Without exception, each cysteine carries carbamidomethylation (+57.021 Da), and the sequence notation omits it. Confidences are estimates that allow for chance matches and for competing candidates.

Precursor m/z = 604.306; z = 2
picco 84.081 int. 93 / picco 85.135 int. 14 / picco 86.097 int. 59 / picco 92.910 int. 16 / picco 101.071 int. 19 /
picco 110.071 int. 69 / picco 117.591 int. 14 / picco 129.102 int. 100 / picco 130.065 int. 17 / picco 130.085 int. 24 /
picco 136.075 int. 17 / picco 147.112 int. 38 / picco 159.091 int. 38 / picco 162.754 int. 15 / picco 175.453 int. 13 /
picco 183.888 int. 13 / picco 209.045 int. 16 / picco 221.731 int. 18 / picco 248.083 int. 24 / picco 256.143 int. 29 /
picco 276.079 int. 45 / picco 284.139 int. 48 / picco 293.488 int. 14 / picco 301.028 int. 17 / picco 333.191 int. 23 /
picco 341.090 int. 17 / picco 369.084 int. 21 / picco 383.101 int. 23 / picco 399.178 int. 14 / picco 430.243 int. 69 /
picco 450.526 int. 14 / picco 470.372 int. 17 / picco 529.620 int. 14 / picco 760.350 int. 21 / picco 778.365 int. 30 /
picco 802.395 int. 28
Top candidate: KGQTFTDPWK
P(correct): 90%
Mods: none
Molecular formula: C56H82N14O16
Calculated monoisotopic mass: 1206.6033 Da
Bond coverage: 3 of 9
Protein: Pyruvate:ferredoxin oxidoreductase alpha subunit (porA, A0A0K2G8Q9)
Taxon: Nitrospira moscoviensis
Observed mass: 1206.597 Da
Residues the ladder does not order: K1-D7
Identified fragments: 129.102 [y1-H2O] | 84.081 [immonium K-NH3] | 430.243 [y3] | 147.112 [y1] | 159.091 [immonium W] | 778.365 [b7] | 130.085 [y1-NH3] | 333.191 [y2] | 760.350 [b7-H2O] | 101.071 [immonium Q]

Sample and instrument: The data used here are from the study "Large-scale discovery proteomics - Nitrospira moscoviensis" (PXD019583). Organism: Nitrospira moscoviensis. Experimental condition: run type: fraction series; strain: M-1; genome: NZ_CP011801.1; material: cells; medium: NOB mineral salts medium with nitrite; setting: membrane bioreactor, steady state; extract: soluble protein fraction, high pH reversed-phase fractionated; fraction: high pH fraction 5. For digestion, trypsin was used. Which instrument? Q Exactive.